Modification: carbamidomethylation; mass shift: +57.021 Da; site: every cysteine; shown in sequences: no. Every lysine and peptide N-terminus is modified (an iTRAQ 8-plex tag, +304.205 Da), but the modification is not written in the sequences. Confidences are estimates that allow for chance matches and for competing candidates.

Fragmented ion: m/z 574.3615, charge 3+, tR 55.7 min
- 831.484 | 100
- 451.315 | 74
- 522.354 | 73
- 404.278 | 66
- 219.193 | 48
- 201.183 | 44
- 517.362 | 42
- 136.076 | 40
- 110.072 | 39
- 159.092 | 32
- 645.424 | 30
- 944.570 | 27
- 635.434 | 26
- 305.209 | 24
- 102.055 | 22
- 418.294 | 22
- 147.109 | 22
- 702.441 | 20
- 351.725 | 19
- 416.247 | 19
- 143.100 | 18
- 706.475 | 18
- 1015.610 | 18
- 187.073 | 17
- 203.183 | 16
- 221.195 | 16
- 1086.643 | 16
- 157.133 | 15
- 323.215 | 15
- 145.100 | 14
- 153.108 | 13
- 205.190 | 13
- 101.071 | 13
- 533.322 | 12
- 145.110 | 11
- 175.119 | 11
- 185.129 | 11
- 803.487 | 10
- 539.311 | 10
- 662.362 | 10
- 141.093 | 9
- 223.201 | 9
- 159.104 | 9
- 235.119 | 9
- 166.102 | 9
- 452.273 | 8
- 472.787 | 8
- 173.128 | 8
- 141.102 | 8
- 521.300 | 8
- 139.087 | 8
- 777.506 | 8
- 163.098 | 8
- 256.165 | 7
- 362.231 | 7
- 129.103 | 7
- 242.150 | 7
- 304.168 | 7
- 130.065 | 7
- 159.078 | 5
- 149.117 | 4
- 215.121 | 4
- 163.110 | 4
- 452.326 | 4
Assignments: [(831.48, "b5"), (451.32, "y1"), (522.35, "y2"), (404.28, "b1"), (517.36, "b2"), (645.42, "b3"), (944.57, "b6"), (635.43, "y3"), (305.21, "whole tag"), (102.06, "imm. E"), (702.44, "b4"), (706.48, "y4"), (1015.61, "b7"), (187.07, "int(GE)"), (1086.64, "b8"), (157.13, "int(LA-CO)"), (101.07, "imm. Q"), (185.13, "int(LA)"), (803.49, "a5"), (777.51, "y5"), (256.17, "int(LAA)"), (242.15, "int(LQ)")]
Peptide: VLQGELAALAK
Confidence: 99%
Theoretical neutral mass: 1720.0708 Da | Intensity explained: 52% | Backbone bonds with an ion: 10 of 10 | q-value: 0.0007 | Neutral mass: 1720.063 Da | Order not shown by the fragments: none

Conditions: Sample from Prorocentrum donghaiense. Recorded for this sample: material: cells; medium: K medium in filtered seawater (30 psu); itraq mix: 19, 22, 25 and 28 °C, two biological replicates each. Digest: trypsin. Acquired on Q Exactive with HCD.